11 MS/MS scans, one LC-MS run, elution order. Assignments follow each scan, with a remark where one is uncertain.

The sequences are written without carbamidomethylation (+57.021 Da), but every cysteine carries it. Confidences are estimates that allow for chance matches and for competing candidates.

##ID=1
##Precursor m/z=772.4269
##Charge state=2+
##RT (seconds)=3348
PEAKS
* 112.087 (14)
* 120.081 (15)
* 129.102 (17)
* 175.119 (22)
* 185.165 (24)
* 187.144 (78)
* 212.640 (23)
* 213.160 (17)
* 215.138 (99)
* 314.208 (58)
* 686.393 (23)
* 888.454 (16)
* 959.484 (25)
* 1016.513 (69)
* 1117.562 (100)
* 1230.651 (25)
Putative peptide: TIVLTGASDGIGAAAAR
How sure: 50%
Could also be: TIVITGASDGIGAAAAR, probability 50%
Interpreted peaks (first sequence):
112.087: immonium R-NH3
175.119: y1
185.165: internal IV-CO
187.144: a2
213.160: internal IV
215.138: b2
314.208: b3
686.393: y8
888.454: y10
959.484: y11
1016.513: y12
1117.562: y13
1230.651: y14

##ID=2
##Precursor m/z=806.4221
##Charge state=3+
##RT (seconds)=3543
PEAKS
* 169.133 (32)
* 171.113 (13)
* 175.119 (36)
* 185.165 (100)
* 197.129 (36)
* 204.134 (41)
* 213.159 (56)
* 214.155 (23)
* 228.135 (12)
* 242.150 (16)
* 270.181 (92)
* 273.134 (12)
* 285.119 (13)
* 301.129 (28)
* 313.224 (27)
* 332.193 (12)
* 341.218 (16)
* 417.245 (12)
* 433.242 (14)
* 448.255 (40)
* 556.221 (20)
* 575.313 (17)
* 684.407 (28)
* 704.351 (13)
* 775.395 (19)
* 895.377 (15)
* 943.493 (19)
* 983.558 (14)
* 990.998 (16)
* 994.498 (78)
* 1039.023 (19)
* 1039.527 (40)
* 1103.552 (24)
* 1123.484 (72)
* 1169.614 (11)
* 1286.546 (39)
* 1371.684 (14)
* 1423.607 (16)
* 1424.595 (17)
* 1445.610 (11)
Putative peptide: LVGAPPGYVGYEQGGQLTEAVRR
How sure: 60%
Could also be: other, probability 40%
Interpreted peaks:
175.119: y1
185.165: a2
213.159: b2
228.135: internal VGA
270.181: b3
313.224: a4
341.218: b4
1039.023: y19++
1039.527: y19++ 13C

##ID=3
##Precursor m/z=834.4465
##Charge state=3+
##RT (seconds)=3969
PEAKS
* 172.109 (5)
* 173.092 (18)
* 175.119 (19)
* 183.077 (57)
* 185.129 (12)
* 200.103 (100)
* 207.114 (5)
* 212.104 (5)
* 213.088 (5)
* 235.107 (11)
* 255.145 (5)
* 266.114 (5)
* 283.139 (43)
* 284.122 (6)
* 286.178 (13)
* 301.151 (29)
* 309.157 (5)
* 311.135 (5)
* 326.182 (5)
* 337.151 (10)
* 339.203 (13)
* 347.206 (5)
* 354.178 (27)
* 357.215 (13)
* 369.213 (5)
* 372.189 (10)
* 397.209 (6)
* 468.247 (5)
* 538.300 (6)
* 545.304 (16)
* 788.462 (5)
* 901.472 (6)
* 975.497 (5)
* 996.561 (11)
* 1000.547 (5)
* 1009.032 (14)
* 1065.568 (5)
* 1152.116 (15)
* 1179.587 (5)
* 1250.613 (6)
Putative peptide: AQTALAITDTTFRDAHQSLLATR
How sure: 90%
Could also be: -
Chemical formula: C107H177N33O36
Interpreted peaks:
172.109: a2
173.092: internal TA
175.119: y1
183.077: b2-NH3
185.129: internal AL
200.103: b2
283.139: b3-H2O
284.122: b3-NH3
286.178: internal TAL
301.151: b3
347.206: y3
354.178: b4-H2O
357.215: internal TALA
372.189: b4
468.247: b5-NH3
538.300: b6-H2O
788.462: y7
996.561: y9
1009.032: y18++
1065.568: y19++

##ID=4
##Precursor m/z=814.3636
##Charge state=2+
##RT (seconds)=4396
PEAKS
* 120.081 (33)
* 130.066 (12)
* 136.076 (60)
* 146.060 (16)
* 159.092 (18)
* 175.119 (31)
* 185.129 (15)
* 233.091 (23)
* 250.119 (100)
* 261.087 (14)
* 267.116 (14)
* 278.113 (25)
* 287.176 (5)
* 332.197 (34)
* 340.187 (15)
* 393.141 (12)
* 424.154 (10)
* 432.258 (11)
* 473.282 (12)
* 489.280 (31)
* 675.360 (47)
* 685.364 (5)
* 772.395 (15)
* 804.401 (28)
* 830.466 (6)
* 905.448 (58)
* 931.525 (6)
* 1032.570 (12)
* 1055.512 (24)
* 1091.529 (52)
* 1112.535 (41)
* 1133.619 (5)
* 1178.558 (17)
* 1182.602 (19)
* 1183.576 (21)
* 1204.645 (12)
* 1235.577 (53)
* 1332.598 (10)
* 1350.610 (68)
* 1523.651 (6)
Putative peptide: NYDGSWTEWGSAVR
How sure: 99%
Could also be: -
Chemical formula: C72H98N20O24
Interpreted peaks:
136.076: immonium Y
159.092: immonium W
175.119: y1
250.119: a2
261.087: b2-NH3
278.113: b2
393.141: b3
432.258: y4
489.280: y5
675.360: y6
804.401: y7
905.448: y8
1091.529: y9
1178.558: y10
1235.577: y11
1332.598: y12-H2O
1350.610: y12
Apparently also in the isolation window: LAFLAGPADSPDGLQR [z=2] - b2 185.129, b3 332.197, y4 473.282, y6 685.364, y7 772.395, y10 1055.512, y11 1112.535, y12 1183.576

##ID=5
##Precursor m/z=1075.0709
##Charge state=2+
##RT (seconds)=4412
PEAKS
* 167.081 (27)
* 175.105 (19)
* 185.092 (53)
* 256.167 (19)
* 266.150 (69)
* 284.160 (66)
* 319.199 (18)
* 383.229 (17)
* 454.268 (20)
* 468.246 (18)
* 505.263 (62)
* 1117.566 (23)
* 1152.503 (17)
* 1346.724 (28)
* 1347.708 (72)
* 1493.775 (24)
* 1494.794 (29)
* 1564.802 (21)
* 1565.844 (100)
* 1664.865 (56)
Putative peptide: TTPSVVAFTKDGEVLVGETAK
How sure: 90%
Could also be: -
Chemical formula: C95H157N23O33
Interpreted peaks:
175.105: a2
185.092: b2-H2O
266.150: internal PSV-H2O
284.160: internal PSV
319.199: y3
383.229: internal PSVV
454.268: internal PSVVA
468.246: b5-H2O
505.263: y5
1117.566: y11
1346.724: y13
1493.775: y14
1564.802: y15

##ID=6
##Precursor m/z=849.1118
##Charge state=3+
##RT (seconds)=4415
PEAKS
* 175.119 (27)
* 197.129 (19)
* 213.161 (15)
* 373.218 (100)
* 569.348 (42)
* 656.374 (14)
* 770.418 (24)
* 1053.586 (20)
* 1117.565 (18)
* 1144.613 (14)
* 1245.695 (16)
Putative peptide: MAKPVIVATQM(+15.99)LESM(+15.99)INSPVPTR
How sure: 45%
Could also be: M(+15.99)AKPVIVATQMLESM(+15.99)INSPVPTR, probability 40%; other, probability 15%
Interpreted peaks (first sequence):
175.119: y1
197.129: internal PV
213.161: internal VI
373.218: y3
569.348: y5
656.374: y6
770.418: y7
1117.565: y10

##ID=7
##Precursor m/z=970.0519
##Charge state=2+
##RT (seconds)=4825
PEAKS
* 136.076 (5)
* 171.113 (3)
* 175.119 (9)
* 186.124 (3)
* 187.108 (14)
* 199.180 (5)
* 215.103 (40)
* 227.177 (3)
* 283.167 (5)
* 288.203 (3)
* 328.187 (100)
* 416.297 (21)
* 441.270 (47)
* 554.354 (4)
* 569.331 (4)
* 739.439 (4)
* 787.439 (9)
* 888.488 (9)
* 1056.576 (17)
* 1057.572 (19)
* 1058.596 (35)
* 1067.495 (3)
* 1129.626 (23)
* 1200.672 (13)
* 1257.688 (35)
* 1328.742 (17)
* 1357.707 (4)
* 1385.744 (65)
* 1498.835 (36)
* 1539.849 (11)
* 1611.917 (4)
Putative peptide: DVLIIGAGAAGLTAANDLRK
How sure: 99%
Could also be: -
Chemical formula: C84H147N25O27
Interpreted peaks:
171.113: internal IG
187.108: a2
199.180: internal LI-CO
215.103: b2
227.177: internal LI
328.187: b3
416.297: y3
441.270: b4
554.354: b5
739.439: b8
787.439: y7
888.488: y8
1058.596: y10
1129.626: y11
1200.672: y12
1257.688: y13
1328.742: y14
1385.744: y15
1498.835: y16
1611.917: y17

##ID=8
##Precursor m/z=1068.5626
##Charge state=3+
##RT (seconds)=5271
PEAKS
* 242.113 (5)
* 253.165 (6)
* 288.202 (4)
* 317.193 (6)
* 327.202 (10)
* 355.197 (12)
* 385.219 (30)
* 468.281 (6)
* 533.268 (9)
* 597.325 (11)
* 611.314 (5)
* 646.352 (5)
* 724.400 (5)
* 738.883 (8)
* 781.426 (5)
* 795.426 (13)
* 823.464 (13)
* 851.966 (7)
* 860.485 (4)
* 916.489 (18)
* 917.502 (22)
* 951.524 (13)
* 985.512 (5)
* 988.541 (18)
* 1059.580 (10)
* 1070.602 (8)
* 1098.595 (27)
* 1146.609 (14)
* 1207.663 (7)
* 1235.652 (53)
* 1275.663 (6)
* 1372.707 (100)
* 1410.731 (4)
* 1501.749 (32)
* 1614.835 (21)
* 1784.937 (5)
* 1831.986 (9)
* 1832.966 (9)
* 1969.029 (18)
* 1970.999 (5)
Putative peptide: LRDPELVQFHPSGIIEPESAAGTLISEAAR
How sure: 99%
Could also be: -
Chemical formula: C141H227N39O46
Interpreted peaks:
242.113: internal PSG
253.165: b2-NH3
317.193: y3
355.197: internal PSGI
385.219: b3
468.281: internal PSGII
533.268: y5
597.325: internal PSGIIE
611.314: b5
646.352: y6
724.400: b6
738.883: b13++
795.426: b14++
823.464: b7
851.966: b15++
860.485: y8
916.489: b16++
917.502: y9
951.524: b8
988.541: y10
1059.580: y11
1070.602: a9
1098.595: b9
1146.609: y12
1207.663: a10
1235.652: b10
1275.663: y13
1372.707: y14
1501.749: y15
1614.835: y16
1784.937: y18
1831.986: b16
1969.029: y20

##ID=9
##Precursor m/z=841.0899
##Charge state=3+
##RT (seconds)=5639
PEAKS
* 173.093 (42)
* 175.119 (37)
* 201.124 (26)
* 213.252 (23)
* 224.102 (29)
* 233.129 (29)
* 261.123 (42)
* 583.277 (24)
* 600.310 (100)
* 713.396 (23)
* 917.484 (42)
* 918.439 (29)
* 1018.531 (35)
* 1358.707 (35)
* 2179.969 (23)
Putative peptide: TAVDDVSFTVQPGSVTGFLGPNGAGK
How sure: 60%
Could also be: other, probability 40%
Interpreted peaks:
173.093: b2
201.124: internal TV
583.277: b6-H2O
600.310: y7
713.396: y8
917.484: y10
1018.531: y11
1358.707: y15

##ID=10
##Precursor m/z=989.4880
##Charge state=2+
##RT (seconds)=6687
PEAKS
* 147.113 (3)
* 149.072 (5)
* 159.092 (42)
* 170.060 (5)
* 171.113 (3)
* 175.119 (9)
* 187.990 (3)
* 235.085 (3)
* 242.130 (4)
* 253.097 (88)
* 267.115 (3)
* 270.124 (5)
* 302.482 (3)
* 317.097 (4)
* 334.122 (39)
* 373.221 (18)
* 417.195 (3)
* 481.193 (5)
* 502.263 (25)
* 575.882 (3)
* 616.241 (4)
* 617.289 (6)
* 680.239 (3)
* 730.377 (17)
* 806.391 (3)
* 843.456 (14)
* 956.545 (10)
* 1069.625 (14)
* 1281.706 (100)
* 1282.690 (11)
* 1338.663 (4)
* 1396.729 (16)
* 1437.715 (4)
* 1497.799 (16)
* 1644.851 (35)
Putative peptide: WM(+15.99)FTDPDLLILDEPTR
How sure: 99%
Could also be: -
Chemical formula: C90H136N20O28S
Interpreted peaks:
159.092: immonium W
175.119: y1
270.124: b2-CH4SO
334.122: b2
373.221: y3
417.195: b3-CH4SO
481.193: b3
502.263: y4
617.289: y5
730.377: y6
843.456: y7
956.545: y8
1069.625: y9
1281.706: y11
1396.729: y12
1497.799: y13
1644.851: y14

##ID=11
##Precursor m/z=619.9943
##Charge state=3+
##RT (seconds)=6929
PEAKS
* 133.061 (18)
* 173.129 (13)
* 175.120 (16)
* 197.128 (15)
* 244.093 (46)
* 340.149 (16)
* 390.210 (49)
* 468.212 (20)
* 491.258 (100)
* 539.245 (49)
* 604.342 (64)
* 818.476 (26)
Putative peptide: QIDQAVEQGATLLTGGTR
How sure: 90%
Could also be: -
Chemical formula: C77H132N24O29
Interpreted peaks:
175.120: y1
244.093: internal DQ
340.149: b3-NH3
390.210: y4
468.212: b4-NH3
491.258: y5
539.245: b5-NH3
604.342: y6
818.476: y8

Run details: Sample from Microbacterium sp. Sample details: strain: HG3. enzyme=trypsin. These spectra were measured on Q Exactive HF.